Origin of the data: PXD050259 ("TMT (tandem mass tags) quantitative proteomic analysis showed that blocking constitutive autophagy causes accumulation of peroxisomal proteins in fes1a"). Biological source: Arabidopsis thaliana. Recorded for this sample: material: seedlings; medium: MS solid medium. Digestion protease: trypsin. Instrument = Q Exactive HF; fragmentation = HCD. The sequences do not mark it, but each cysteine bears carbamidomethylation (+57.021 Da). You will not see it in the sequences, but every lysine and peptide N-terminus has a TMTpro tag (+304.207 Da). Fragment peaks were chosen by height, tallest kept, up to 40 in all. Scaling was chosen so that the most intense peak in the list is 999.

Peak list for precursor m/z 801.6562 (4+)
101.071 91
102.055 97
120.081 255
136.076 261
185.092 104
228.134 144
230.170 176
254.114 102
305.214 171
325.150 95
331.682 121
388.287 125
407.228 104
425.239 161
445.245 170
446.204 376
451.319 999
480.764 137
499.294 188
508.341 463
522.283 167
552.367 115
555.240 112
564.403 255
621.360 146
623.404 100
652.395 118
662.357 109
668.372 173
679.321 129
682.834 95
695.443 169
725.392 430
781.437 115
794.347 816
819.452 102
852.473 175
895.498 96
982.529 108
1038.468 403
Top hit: DGSDDPFINVVQSESVDLSGLGCGK (confidence 90%)
Mods: only the fixed ones
Theoretical neutral mass: 3202.5949 Da
Error: +0.2 ppm
Matched intensity: 53%
Peak assignments: imm Q at 101.071, imm E at 102.055, imm F at 120.081, internal-IN at 228.134, whole tag at 305.214, y1+ at 451.319, y2+ at 508.341, y3+ at 668.372, b4+ at 679.321, y4+ at 725.392, b5+ at 794.347, y6+ at 895.498, y7+ at 982.529, b7+ at 1038.468